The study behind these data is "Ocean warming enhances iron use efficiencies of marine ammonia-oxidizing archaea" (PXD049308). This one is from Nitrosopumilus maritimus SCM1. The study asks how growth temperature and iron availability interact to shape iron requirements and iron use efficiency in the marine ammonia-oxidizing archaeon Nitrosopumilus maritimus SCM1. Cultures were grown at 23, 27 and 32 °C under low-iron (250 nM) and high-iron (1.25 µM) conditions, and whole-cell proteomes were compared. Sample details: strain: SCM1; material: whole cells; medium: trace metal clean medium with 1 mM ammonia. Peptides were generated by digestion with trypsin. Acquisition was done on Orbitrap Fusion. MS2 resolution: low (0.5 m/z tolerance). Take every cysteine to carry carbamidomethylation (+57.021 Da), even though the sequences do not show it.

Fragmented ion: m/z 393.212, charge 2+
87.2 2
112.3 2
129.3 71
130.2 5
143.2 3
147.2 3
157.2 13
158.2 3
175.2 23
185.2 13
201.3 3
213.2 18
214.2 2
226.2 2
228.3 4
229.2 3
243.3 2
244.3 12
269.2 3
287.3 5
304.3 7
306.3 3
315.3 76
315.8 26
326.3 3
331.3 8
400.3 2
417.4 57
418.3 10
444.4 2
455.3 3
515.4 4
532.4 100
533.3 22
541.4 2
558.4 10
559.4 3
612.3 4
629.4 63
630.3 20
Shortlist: {"GVPDIER": "high, 99%"}
Elemental formula: C33H56N10O12
Protein's organism: Nitrosopumilus maritimus
Precursor neutral mass: 784.409 Da
Residues whose order the peaks leave open: G1-V2
Labelled peaks:
y4: 532.4
y5^2: 315.3
a2: 129.3
y5: 629.4
y3: 417.4
y1: 175.2
y4 iso1: 533.3
y5 iso1: 630.3
b2: 157.2
y3 iso1: 418.3
y2: 304.3
y2-NH3: 287.3
y4-NH3: 515.4
y5-NH3: 612.3
y3-NH3: 400.3